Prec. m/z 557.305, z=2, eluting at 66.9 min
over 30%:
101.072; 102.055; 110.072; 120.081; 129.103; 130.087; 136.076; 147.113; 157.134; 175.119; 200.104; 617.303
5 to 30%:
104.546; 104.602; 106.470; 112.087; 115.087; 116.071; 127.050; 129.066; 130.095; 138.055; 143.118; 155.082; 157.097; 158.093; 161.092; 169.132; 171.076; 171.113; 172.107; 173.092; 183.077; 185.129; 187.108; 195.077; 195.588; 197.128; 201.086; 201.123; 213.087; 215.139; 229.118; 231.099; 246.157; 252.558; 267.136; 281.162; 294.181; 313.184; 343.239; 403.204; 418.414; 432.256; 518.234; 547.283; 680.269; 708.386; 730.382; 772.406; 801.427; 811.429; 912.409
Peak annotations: Q immonium (101.072); R-NH3 immonium (112.087); a2 (157.134); y1-NH3 (158.093); y1 (175.119); b2 (185.129); b3 (313.184); y4 (403.204); y5 (518.234); y6 (617.303); y7 (730.382); y8 (801.427)
Match: IAQAIVDGNGR
Match confidence: high
Chemical formula: C46H80N16O16
Intensity explained: 25%
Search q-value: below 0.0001
Protein match: FCD domain protein (L490_2637, A0ABR4REX7)
Species: Bordetella bronchiseptica
Measured neutral mass: 1112.595 Da
Order taken from the database: I1-A2, G8-G10

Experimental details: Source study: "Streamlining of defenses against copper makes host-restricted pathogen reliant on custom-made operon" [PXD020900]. The sample analysed here came from Bordetella bronchiseptica. The study examines how Bordetella species cope with copper excess. Bacteria grown in Stainer-Scholte medium with or without 2 mM CuSO4 were analysed by shotgun proteomics of soluble and insoluble fractions to find copper-induced proteins. French press lysis; ultracentrifugation into soluble and insoluble fractions; short SDS-PAGE stacking, one gel slice per sample, in-gel trypsin digestion; nanoLC C18 500 mm, 170 min gradient; Q Exactive HCD top-15 DDA. Experimental condition: material: cells; medium: Stainer-Scholte medium. Digestion enzyme: trypsin. Instrument: Q Exactive.